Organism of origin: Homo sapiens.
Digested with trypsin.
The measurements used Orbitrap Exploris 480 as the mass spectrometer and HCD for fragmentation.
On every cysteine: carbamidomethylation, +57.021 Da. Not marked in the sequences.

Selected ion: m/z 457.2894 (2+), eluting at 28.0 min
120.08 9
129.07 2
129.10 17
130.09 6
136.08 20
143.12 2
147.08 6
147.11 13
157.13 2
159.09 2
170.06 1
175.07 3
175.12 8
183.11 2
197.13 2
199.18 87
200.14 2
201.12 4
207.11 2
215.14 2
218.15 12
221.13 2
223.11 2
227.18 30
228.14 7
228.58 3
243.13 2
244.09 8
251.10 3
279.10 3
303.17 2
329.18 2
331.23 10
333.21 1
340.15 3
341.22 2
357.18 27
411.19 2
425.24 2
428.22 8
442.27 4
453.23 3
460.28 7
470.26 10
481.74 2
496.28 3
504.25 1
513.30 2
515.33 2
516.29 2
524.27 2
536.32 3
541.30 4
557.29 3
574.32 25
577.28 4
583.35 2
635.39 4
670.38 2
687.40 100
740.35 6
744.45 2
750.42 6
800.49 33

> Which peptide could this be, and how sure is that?
LLLNELAK, probability 99%

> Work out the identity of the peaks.
y1-H2O at 129.10, y1-NH3 at 130.09, y1 at 147.11, a2 at 199.18, y2-H2O at 200.14, y2-NH3 at 201.12, internal EL-CO at 215.14, y2 at 218.15, b2 at 227.18, internal LN at 228.14, internal EL at 243.13, internal NE at 244.09, y3 at 331.23, internal LLN at 341.22, internal LNE at 357.18, internal NELA at 428.22, y4-H2O at 442.27, y4 at 460.28, internal LLNE at 470.26, y5-NH3 at 557.29, y5 at 574.32, b5 at 583.35, y6-NH3 at 670.38, y6 at 687.40, y7 at 800.49

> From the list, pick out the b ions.
b2 and b5.